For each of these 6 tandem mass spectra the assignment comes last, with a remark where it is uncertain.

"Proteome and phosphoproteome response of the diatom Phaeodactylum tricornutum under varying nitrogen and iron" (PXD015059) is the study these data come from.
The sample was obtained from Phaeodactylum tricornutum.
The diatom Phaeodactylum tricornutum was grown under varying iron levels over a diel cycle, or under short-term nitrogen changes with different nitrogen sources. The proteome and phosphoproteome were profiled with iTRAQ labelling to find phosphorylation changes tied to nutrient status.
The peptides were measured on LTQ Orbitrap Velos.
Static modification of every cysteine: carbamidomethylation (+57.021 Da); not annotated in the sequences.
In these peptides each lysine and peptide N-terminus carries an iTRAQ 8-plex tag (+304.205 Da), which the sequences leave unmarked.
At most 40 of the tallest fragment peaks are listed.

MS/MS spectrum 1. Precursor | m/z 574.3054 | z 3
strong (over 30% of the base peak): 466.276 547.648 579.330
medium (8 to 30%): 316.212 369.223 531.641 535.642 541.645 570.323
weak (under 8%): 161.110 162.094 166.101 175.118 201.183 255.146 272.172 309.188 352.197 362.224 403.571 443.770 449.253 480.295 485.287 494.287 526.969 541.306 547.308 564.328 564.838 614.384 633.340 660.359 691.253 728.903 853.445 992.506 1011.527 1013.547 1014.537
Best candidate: GLRPASTST[Phospho]PPPR
Assignment confidence: 0.75
Alternative assignments: GLRPASTS[Phospho]TPPPR, 0.10; GLRPAST[Phospho]STPPPR, 0.10
Peak labels (best match):
y1 175.12
y2 272.17
y3 369.22
y4 466.28
b1 362.22
b3 2+ 316.21
b6 2+ 443.77
b7 2+ 494.29
y2-NH3 255.15
y3-NH3 352.20
y4-NH3 449.25
y10-H3PO4 992.51
b3-NH3 614.38
b7-H2O 2+ 485.29
b9-H3PO4 2+ 579.33
precursor-H3PO4 3+ 541.65

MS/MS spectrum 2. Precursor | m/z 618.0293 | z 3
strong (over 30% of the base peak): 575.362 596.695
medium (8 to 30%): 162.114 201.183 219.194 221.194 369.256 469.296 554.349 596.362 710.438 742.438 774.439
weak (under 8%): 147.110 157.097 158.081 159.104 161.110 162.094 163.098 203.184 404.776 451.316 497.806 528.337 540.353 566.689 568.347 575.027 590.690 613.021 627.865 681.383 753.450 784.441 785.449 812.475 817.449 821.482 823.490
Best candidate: not identified

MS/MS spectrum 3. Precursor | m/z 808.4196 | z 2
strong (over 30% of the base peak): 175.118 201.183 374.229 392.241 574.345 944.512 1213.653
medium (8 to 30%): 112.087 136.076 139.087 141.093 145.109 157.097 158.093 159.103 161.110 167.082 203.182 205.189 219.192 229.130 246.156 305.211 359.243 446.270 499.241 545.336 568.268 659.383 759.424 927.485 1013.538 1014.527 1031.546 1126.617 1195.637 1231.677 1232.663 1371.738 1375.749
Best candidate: SIS[Phospho]PSTNVSLAR
Assignment confidence: 0.95
Modifications: phosphorylation on S3
Peak labels:
y1 175.12
y2 246.16
y3 359.24
y4 446.27
y5 545.34
y6 659.38
y9 944.51
b1 392.24
y1-NH3 158.09
y2-NH3 229.13
y9-NH3 927.49
y10-H3PO4 1013.54
y11-H3PO4 1126.62
b3-H3PO4 574.35
precursor-H3PO4 2+ 759.42
R-NH3 immonium 112.09
cleaved tag 305.21
y10-H3PO4 isotope 1014.53

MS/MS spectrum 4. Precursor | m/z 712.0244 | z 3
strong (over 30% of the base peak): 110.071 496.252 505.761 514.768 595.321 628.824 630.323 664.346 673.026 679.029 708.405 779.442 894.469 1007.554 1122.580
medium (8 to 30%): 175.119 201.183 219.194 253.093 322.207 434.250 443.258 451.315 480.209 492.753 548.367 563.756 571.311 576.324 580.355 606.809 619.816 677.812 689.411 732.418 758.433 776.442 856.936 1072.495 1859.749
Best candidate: unknown

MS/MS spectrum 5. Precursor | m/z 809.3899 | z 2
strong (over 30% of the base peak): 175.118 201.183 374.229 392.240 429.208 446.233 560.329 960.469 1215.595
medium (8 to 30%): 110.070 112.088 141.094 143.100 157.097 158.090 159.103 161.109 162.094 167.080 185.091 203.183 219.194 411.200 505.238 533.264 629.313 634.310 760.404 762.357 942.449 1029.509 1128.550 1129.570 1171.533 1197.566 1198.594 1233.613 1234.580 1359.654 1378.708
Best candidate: SVS[Phospho]PTQTSPSSR
Assignment confidence: 0.99
Modifications: phosphorylation on S3
Peak labels:
y1 175.12
y4 446.23
y5 533.26
y6 634.31
y9 960.47
b1 392.24
y1-NH3 158.09
y4-NH3 429.21
y9-H2O 942.45
y11-H3PO4 1128.55
b3-H3PO4 560.33
precursor-H3PO4 2+ 760.40
internal SP-CO 157.10
internal SP-H2O 167.08
internal SP 185.09
R-NH3 immonium 112.09
y11-H3PO4 isotope 1129.57

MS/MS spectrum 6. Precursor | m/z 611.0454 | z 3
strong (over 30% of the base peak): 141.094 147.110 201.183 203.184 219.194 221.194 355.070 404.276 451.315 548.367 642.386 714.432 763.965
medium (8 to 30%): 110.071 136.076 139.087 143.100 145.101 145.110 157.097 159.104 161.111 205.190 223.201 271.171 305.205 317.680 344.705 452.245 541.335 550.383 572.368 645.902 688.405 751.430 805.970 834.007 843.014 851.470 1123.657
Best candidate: VHFYKPK
Assignment confidence: 0.99
Modifications: only the fixed ones
Peak labels:
y1 451.32
y2 548.37
y4 2+ 572.37
y5 2+ 645.90
y6 2+ 714.43
b1 404.28
b2 541.34
b2 2+ 271.17
b3 688.41
b3 2+ 344.71
b4 851.47
b5 2+ 642.39
H immonium 110.07
Y immonium 136.08